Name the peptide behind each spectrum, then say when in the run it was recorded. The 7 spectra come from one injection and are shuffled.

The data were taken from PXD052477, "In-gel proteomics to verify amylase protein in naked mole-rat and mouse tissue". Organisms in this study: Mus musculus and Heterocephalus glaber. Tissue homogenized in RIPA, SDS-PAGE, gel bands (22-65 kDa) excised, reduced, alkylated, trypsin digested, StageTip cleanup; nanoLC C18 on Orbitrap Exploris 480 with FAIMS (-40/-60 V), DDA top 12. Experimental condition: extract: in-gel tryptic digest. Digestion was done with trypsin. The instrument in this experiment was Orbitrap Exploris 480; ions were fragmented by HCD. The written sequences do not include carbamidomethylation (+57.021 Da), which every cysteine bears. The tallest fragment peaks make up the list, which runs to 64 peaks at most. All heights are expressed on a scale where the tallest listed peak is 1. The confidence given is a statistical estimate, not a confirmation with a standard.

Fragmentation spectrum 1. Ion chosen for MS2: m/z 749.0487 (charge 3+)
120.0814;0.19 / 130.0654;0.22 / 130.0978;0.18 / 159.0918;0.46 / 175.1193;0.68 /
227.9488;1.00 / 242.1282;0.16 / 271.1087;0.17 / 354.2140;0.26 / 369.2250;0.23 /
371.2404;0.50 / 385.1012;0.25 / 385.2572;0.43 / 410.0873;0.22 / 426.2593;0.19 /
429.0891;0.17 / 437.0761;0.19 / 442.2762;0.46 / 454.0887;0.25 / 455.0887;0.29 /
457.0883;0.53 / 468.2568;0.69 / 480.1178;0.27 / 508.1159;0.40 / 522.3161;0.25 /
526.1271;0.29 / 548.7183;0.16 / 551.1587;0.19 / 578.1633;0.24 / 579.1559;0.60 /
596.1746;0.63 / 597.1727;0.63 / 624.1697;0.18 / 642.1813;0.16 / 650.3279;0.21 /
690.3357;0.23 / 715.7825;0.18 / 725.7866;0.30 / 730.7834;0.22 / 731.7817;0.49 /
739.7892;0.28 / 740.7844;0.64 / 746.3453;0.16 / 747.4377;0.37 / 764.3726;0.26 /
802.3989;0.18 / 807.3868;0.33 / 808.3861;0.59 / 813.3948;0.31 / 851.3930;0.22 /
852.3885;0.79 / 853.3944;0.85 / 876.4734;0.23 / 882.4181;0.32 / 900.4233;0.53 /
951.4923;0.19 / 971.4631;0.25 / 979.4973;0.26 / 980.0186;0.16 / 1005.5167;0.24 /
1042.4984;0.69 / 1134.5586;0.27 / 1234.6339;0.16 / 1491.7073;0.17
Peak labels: y1 175.1193, imm. W 159.0918, y3 385.2572, y6 747.4377, y9 1134.5586, y17^2 979.4973, y4 522.3161, y8 1005.5167, y7 876.4734
Matches:
1. WTGPLSLQEVEEQ(+0.98)PQHPLR [95%]
RT: 43.9 min

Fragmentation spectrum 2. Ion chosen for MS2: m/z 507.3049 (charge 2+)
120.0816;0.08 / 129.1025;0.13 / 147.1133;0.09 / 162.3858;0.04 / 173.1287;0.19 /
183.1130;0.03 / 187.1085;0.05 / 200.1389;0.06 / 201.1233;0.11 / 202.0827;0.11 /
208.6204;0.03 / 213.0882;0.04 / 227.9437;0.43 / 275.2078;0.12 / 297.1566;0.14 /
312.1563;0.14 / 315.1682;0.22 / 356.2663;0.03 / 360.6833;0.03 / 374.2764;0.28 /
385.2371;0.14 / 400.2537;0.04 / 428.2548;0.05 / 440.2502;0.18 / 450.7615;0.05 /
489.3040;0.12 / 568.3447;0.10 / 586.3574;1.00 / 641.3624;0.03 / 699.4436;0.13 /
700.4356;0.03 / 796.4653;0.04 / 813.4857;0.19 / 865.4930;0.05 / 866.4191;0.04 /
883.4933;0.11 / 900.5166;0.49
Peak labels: y5 586.3574, y8 900.5166, y3 374.2764, b3 315.1682, a2 173.1287, y7 813.4857, int. PN(+0.98)VK 440.2502, b3-18 297.1566, int. PN(+0.98)V 312.1563, y6 699.4436, y1-18 129.1025, y4 489.3040, y2 275.2078, b2 201.1233, y8-17 883.4933, int. SN 202.0827, y1 147.1133, y8^2 450.7615, b4 428.2548, int. PN(+0.98) 213.0882, y7-17 796.4653, a4 400.2537, b2-18 183.1130, y3-18 356.2663
Matches:
1. ISNLPN(+0.98)VKK [99%]
RT: 19.6 min

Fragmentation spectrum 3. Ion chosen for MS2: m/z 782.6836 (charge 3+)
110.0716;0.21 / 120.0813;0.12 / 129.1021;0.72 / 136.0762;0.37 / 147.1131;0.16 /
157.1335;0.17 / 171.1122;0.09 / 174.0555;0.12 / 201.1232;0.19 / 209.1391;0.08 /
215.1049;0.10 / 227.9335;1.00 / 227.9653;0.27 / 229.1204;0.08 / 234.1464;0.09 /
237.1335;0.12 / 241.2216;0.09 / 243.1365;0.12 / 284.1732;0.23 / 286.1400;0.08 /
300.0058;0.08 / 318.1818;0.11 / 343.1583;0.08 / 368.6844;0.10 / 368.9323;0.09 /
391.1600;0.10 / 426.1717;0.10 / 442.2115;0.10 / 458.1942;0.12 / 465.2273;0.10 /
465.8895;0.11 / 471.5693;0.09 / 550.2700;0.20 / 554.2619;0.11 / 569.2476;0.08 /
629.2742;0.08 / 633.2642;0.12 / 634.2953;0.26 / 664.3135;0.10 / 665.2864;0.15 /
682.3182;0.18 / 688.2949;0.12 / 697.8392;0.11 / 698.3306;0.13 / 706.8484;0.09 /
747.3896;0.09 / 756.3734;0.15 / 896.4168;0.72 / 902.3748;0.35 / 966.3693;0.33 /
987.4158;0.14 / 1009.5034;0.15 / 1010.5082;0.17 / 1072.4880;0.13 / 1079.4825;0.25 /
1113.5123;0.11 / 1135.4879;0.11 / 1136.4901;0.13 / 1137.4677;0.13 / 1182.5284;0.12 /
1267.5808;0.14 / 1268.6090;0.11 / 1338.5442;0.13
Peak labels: b7 896.4168, y1-18 129.1021, imm. Y 136.0762, y7 966.3693, b11^2 634.2953, y2 284.1732, imm. H 110.0716, b5 682.3182, b8 M+1 1010.5082, y1 147.1131, b5-17 665.2864, b8 1009.5034, b11 1267.5808, y9 1136.4901, imm. F 120.0813, y5 633.2642, b4 554.2619, int. FDQ 391.1600, b5-18 664.3135, y6^2 426.1717, int. GLD 286.1400
Matches:
1. KYFDQVDISNGLDW(+31.99)SM(+15.99)DHK [90%]
RT: 40.8 min

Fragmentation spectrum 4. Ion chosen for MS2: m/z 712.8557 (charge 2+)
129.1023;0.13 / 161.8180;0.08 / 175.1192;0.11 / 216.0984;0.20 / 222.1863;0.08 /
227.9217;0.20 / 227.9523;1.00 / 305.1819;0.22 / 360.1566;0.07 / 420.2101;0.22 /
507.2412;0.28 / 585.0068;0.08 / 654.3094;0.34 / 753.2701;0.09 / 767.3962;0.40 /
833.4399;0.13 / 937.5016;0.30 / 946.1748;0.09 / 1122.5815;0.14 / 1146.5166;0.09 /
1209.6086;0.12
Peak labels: y7 767.3962, y6 654.3094, y9 937.5016, y5 507.2412, y3 305.1819, y4 420.2101, b2 216.0984, y11 1122.5815, y1-18 129.1023, y12 1209.6086, b4 360.1566
Matches:
1. TNSGQGIIFSN(+0.98)GTK [99%]
RT: 33.0 min

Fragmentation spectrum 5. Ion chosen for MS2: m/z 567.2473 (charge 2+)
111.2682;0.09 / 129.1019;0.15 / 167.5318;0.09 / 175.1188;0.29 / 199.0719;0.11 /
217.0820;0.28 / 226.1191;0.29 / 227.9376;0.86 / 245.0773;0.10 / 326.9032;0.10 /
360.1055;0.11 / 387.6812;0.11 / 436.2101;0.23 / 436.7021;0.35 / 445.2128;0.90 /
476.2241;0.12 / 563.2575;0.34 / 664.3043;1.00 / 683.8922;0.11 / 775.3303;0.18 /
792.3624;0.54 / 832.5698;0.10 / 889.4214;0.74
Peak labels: y5 664.3043, y7^2 445.2128, y7 889.4214, y6 792.3624, y7-17^2 436.7021, y4 563.2575, int. PQ 226.1191, y1 175.1188, a2 217.0820, y7-18^2 436.2101, y6-17 775.3303, y3 476.2241, y6-18^2 387.6812, b2 245.0773
Matches:
1. DEPQTSWDR [99%]
RT: 22.4 min

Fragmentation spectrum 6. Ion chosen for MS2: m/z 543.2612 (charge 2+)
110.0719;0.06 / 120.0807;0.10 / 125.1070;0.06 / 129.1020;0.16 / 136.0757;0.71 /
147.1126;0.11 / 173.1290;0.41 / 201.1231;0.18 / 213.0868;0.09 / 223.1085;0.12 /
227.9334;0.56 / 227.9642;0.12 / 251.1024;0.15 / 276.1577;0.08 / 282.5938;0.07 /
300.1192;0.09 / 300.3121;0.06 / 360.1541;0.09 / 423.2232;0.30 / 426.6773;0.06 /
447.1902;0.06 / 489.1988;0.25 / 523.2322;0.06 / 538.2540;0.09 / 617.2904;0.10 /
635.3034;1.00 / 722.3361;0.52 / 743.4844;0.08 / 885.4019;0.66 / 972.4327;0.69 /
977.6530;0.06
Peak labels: y5 635.3034, imm. Y 136.0757, y8 972.4327, y7 885.4019, y6 722.3361, a2 173.1290, y3 423.2232, int. PDFE 489.1988, b2 201.1231, y1-18 129.1020, int. SY 251.1024, int. SY-28 223.1085, y1 147.1126, y5-18 617.2904, imm. F 120.0807, int. SPD 300.1192, y4 538.2540, int. PD 213.0868, int. PDF 360.1541, y2 276.1577, int. SPDF 447.1902
Matches:
1. LSYSPDFEK [99%]
RT: 32.8 min

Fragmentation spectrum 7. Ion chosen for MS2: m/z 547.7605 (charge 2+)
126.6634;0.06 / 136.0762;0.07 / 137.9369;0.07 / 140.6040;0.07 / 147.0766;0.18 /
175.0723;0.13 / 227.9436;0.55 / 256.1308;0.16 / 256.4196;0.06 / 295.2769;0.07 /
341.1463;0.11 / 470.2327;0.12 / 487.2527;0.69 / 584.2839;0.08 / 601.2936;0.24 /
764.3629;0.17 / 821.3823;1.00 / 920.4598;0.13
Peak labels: y7 821.3823, y4 487.2527, y5 601.2936, a2 147.0766, y6 764.3629, b3-18 256.1308, y8 920.4598, b2 175.0723, y4-17 470.2327, int. PNE 341.1463, imm. Y 136.0762
Matches:
1. SSVGYNPNEK [99%]
RT: 15.5 min